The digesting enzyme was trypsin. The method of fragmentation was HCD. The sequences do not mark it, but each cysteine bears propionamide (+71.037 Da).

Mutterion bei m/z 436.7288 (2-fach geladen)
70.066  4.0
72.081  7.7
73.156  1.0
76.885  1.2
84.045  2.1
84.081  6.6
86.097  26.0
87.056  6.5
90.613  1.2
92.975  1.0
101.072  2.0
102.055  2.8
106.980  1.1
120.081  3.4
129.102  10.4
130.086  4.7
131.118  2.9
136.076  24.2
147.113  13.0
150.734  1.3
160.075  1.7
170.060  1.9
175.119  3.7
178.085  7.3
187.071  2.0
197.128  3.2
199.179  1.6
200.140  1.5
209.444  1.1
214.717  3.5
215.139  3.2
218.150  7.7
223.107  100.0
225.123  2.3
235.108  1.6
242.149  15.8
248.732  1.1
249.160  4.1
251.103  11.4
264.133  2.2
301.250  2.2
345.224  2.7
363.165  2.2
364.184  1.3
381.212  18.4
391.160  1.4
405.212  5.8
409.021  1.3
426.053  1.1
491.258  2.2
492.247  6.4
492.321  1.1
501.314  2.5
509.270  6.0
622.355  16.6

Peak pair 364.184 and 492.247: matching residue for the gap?
It works out to 128.063, which fits glutamine (Q) (residue mass 128.059).

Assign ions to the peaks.
- y1 +K, 147.113
- y2 +A, 218.150
- y3 +Y, 381.212
- y4 +Q, 509.270
- y5 +L, 622.355
- b2 +SY, 251.103
- b3 +L, 364.184
- b4 +Q, 492.247
- y1-H2O, 129.102
- y1-NH3, 130.086
- y2-H2O, 200.140
- y4-H2O, 491.258
- a2, 223.107
- internal-YA, 235.108
- internal-LQ, 242.149
- internal-QYA, 363.165
- internal-YLQ, 405.212
- immonium Q-NH3, 84.045
- immonium K-NH3, 84.081
- immonium L/I, 86.097
- immonium Q, 101.072
- immonium Y, 136.076

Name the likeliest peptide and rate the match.
SYLQYAK (confidence 99%)

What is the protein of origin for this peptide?
Photosystem I reaction center subunit III (psaF, G9FID6, Phaeocystis antarctica), residues 126 to 132; the same sequence is also encoded elsewhere (other genes: 1).